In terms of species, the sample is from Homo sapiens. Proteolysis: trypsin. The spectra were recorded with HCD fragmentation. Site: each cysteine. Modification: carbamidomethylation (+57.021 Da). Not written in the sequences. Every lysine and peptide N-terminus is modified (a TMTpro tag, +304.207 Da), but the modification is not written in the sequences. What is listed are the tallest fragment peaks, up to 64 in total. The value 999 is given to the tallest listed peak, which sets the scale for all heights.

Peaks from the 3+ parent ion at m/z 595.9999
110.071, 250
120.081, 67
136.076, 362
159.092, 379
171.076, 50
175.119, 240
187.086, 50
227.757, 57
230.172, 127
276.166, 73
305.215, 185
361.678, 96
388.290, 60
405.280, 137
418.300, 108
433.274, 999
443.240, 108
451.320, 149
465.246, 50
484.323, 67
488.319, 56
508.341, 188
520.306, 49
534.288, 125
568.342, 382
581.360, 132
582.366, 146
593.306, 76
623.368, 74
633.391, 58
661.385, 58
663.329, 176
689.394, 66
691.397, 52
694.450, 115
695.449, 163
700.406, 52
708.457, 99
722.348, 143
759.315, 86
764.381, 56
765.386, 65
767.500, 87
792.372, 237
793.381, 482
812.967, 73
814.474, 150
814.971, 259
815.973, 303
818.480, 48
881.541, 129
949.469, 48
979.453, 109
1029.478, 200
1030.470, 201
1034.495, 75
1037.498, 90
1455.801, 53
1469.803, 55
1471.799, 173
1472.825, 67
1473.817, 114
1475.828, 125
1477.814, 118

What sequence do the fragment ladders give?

The neutral mass of the precursor (m/z 595.9999, 3+) is 1784.978 Da.

From a start of water plus a proton (19.018), the y ions read from the C-terminal end:
y1 451.320: +432.302 = K(+304.21)
y2 508.341: +57.021 = G
y4 708.457: +200.116 = a gap that may be L/I + S, or T + V (this step gives no order)
MH+ minus the last y ion: 1077.53 = residues left unassigned

The b ladder begins at 1.007 (a proton) and is read from the N-terminus:
b1 465.246: +464.239 = C(+57.02) with the terminal +304.21
b2 593.306: +128.060 = Q
b3 722.348: +129.042 = E
b4 793.381: +71.033 = A
b5 979.453: +186.072 = W

Across the two ladders, b 979.453 to the complement of y 708.457: 99.08 = V

So far the sequence reads CQEAWV<200.116>GK, with masses in place of the unread parts.

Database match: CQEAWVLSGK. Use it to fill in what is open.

The gap of 200.116 is LS, calculated 200.116.
Peptide mass: 1784.974 Da (calculated).

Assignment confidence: 0.99
Fragment annotation: 159.09 is imm W, 305.22 is whole tag, 451.32 is y1, 465.25 is b1, 508.34 is y2, 593.31 is b2, 661.39 is y9++, 708.46 is y4, 722.35 is b3, 765.39 is a4, 793.38 is b4, 979.45 is b5